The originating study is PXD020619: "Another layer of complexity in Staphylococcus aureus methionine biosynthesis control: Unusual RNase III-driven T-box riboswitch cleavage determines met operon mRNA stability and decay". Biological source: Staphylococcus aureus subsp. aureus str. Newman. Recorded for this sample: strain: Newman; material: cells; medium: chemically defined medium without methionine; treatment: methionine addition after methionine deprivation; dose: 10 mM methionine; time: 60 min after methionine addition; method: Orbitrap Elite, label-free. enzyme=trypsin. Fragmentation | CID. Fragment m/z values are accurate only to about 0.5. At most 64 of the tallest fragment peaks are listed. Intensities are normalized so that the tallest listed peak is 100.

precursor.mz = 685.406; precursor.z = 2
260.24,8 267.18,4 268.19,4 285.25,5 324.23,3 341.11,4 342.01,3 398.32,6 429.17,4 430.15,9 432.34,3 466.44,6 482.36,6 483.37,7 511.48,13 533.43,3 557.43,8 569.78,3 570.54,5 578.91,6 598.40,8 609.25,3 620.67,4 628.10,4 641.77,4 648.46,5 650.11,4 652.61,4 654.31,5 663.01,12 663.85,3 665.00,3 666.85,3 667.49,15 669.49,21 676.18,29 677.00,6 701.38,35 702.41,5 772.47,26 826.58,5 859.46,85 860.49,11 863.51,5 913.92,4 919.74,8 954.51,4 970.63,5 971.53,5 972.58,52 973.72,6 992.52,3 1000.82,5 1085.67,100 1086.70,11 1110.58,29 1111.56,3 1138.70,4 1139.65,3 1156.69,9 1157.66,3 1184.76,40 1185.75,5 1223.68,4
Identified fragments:
260.24 y(2)+ +LK
432.34 y(4)+ +GD
533.43 y(5)+ +T
701.38 y(7)+ +PA
772.47 y(8)+ +A
859.46 y(9)+ +S
430.15 y(9)++
972.58 y(10)+ +I
1085.67 y(11)+ +L
1184.76 y(12)+ +V
285.25 b(2)+ +(+57.02)-KV
398.32 b(3)+ +L
511.48 b(4)+ +I
598.40 b(5)+ +S
669.49 b(6)+ +A
1110.58 b(11)+
1223.68 b(12)+ +L
954.51 y(10)-H2O+
267.18 b(2)-H2O+
268.19 b(2)-NH3+
483.37 a(4)+
676.18 parent-H2O++
702.41 y(7)+ isotope
860.49 y(9)+ isotope
973.72 y(10)+ isotope
1086.70 y(11)+ isotope
1111.56 b(11)+ isotope
1185.75 y(12)+ isotope
First choice: (+57.02)-KVLISAPATGDLK (60%); or K(+57.02)VLISAPATGDLK (25%)
Neutral mass: 1368.797 Da